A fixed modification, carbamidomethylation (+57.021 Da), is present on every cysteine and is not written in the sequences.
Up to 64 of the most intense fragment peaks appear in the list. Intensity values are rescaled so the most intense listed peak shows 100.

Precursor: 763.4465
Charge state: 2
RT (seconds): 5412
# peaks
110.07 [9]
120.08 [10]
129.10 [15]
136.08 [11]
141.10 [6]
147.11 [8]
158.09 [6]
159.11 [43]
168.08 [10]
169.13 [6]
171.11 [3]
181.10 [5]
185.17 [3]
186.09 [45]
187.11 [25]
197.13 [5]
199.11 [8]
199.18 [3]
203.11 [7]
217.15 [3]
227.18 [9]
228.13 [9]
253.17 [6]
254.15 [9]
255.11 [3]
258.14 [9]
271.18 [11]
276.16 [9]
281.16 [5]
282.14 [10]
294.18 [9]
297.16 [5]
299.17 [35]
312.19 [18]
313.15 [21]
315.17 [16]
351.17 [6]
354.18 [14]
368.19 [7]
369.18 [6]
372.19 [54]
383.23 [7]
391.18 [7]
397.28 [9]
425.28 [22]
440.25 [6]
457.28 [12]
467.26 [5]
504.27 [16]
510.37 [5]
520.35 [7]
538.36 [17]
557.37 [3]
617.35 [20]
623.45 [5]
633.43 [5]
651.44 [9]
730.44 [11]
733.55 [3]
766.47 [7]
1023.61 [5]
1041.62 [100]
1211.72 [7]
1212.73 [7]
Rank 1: SVQGIPTLILLDEK (confidence 99%)
Modified residues: none
Mass error: +1.4 ppm
Intensity explained: 72%
Bond coverage: 10 of 13
Neutral mass: 1524.878 Da
Order not fixed by the main ion series: S1-V2, P6-L8
Interpreted peaks: 129.10 y1-H2O; 147.11 y1; 158.09 int QG-CO; 159.11 a2; 171.11 int GI; 181.10 int PT-H2O; 186.09 int QG; 187.11 b2; 199.11 int PT; 199.18 int LI-CO; 227.18 int LI; 228.13 int VQ; 258.14 y2-H2O; 276.16 y2; 294.18 int IPT-H2O; 297.16 b3-H2O; 299.17 int QGI; 312.19 int IPT; 315.17 b3; 354.18 b4-H2O; 372.19 b4; 391.18 y3; 425.28 int IPTL; 467.26 b5-H2O; 504.27 y4; 538.36 int PTLIL; 617.35 y5; 651.44 int PTLILL; 730.44 y6; 1023.61 y9-H2O; 1041.62 y9; 1211.72 y11; 1212.73 y11 13C

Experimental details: The peptides come from proteins digested with trypsin. Spectrometer: Q Exactive.